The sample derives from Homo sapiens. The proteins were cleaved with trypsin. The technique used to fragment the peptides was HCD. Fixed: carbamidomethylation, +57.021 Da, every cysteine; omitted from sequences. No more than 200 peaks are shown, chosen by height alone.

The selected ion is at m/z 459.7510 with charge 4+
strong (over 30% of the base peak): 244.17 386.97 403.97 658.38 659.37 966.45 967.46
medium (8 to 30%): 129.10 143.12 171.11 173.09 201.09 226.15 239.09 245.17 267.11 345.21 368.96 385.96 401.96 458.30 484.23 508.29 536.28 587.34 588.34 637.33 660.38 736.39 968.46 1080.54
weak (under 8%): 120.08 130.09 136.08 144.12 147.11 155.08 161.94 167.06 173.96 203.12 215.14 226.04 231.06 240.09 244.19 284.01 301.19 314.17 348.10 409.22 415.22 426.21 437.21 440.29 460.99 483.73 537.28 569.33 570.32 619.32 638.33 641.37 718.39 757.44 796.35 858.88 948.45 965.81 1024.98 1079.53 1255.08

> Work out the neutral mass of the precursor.
1834.975 Da, found by subtracting 1.00728 from the m/z and multiplying the difference by 4.

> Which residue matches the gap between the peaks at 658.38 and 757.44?
The gap is 99.06, which matches valine (V), residue mass 99.07.

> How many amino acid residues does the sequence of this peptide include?
It contains 17 residues.

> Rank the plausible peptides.
GLEHVTVDDLVAEITPK - almost certain, 99%

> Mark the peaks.
- y1+, 147.11
- y2+, 244.17
- y3+, 345.21
- y5+, 587.34
- y6+, 658.38
- y7+, 757.44
- b2+, 171.11
- b4+, 437.21
- b5+, 536.28
- b6+, 637.33
- b7+, 736.39
- b8++, 426.21
- b9+, 966.45
- b9++, 483.73
- b10+, 1079.53
- y1-H2O+, 129.10
- y1-NH3+, 130.09
- y2-H2O+, 226.15
- y4-H2O+, 440.29
- y5-H2O+, 569.33
- b6-H2O+, 619.32
- b7-H2O+, 718.39
- b9-H2O+, 948.45
- a2+, 143.12
- a4+, 409.22
- int AE-CO, 173.09
- int AE, 201.09
- int IT, 215.14
- int DD, 231.06
- int EH, 267.11
- int AEI, 314.17
- int VTVD, 415.22
- a2+ iso1, 144.12
- y2+ iso1, 245.17
- b9++ iso1, 484.23
- b5+ iso1, 537.28
- y5+ iso1, 588.34
- b6+ iso1, 638.33
- y6+ iso1, 659.37
- y6+ iso2, 660.38
- b9+ iso1, 967.46
- b9+ iso2, 968.46

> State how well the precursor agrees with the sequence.
Taking 459.7492 as the calculated m/z, the error equals +3.9 ppm.

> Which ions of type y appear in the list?
y1, y2, y3, y5, y6 and y7.

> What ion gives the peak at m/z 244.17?
The identity of the m/z 244.17 peak is y2+: the last 2 residues (PK), charge 1+.